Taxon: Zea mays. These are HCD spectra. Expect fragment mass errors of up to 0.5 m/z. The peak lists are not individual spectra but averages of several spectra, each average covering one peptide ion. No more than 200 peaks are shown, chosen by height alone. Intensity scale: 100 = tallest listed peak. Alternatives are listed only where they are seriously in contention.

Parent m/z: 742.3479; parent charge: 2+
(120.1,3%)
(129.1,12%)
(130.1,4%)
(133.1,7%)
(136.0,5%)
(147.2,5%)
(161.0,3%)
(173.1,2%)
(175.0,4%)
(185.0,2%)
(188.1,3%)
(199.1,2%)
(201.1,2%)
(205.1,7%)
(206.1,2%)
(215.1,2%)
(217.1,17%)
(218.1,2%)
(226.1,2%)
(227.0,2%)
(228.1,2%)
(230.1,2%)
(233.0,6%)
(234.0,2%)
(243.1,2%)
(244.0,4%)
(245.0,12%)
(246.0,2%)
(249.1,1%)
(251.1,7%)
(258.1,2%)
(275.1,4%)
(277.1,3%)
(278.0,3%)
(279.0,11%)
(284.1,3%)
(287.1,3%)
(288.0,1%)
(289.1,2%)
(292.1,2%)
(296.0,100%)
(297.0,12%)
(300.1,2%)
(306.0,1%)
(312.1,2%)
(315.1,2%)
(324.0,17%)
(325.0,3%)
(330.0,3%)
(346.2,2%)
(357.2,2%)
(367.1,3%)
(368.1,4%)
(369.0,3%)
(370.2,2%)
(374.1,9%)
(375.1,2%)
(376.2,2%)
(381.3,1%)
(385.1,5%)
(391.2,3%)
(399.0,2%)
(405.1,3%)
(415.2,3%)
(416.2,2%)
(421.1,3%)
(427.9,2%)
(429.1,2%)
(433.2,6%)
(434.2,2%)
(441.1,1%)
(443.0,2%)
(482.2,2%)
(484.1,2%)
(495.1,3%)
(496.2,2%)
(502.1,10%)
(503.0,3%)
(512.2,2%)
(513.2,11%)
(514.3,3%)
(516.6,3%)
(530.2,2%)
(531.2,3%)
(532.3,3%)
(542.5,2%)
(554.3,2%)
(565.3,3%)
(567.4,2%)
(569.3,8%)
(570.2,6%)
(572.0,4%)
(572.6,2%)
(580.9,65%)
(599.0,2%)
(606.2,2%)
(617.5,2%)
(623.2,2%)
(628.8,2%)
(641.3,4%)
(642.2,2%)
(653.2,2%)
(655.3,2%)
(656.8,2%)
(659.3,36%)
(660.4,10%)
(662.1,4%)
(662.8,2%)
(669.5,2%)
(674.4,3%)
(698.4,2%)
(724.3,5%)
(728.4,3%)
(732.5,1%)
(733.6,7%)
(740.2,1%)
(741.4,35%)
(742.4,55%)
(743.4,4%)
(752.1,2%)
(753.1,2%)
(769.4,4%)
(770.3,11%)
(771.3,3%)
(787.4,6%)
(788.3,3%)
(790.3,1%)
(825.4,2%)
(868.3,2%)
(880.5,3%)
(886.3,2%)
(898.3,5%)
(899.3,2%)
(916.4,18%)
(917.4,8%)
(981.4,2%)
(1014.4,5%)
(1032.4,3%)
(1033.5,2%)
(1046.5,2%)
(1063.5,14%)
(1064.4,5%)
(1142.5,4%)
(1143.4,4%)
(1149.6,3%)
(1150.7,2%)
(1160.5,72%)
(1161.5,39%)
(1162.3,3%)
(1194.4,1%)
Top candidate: C[Carbamidomethyl]YPFEQPEGTKK - confident, 99%
Modified residues: carbamidomethylation on C1 | Chemical formula: C66H98N16O21S | Intensity explained: 51% | Stretches of unproven order: C1-Y2, P7-E8
Interpreted peaks: 129.1 (y1-H2O), 133.1 (a1), 136.0 (imm. Y), 258.1 (y2-NH3), 275.1 (y2), 296.0 (a2), 324.0 (b2), 376.2 (y3), 415.2 (y4-H2O), 421.1 (b3), 433.2 (y4), 434.2 (y4 M+1), 580.9 (y10^2), 641.3 (y6-H2O), 659.3 (y6), 660.4 (y6 M+1), 769.4 (y7-H2O), 770.3 (y7-NH3), 771.3 (y7-NH3 M+1), 787.4 (y7), 788.3 (y7 M+1), 825.4 (b6), 898.3 (y8-H2O), 916.4 (y8), 917.4 (y8 M+1), 1046.5 (y9-NH3), 1063.5 (y9), 1064.4 (y9 M+1), 1142.5 (y10-H2O), 1160.5 (y10), 1161.5 (y10 M+1)